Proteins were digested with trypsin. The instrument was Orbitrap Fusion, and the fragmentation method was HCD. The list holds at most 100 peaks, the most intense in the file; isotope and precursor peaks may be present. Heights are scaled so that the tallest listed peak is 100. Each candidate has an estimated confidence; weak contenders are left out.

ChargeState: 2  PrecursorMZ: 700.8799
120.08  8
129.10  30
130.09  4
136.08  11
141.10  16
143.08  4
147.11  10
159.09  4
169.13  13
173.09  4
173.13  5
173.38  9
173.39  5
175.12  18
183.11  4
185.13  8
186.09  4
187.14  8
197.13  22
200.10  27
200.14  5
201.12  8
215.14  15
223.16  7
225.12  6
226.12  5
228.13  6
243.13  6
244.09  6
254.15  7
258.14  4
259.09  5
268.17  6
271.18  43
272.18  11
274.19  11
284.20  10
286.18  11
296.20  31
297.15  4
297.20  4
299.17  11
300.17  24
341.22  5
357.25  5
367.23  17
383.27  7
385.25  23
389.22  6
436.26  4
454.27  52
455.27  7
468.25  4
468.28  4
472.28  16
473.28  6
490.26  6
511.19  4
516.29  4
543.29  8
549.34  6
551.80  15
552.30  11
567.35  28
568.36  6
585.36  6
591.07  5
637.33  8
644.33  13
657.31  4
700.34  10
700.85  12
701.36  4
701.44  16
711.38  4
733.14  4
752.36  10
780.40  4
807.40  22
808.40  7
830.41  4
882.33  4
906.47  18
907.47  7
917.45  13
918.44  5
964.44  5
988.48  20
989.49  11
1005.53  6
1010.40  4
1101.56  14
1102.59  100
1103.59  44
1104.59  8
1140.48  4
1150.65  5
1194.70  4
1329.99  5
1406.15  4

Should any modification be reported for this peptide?
No, none.

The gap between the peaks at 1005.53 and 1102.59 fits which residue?
Here the gap is 97.06, a match for proline (P) with its residue mass of 97.05.

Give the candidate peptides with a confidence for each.
  AAGVPVVYTGPVDR [very strong, 99%]

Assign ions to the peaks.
{"175.12": "y1", "389.22": "y3", "543.29": "y5", "644.33": "y6", "807.40": "y7", "906.47": "y8", "1005.53": "y9", "1102.59": "y10", "551.80": "y10++", "143.08": "b2", "200.10": "b3", "299.17": "b4", "271.18": "a4", "228.13": "internal-AGV", "254.15": "internal-GVP", "296.20": "internal-VPV", "136.08": "imm. Y", "297.20": "internal-VPV M+1", "552.30": "y10++ M+1", "808.40": "y7 M+1", "907.47": "y8 M+1", "1103.59": "y10 M+1", "1104.59": "y10 M+2"}

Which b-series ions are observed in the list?
b2, b3 and b4.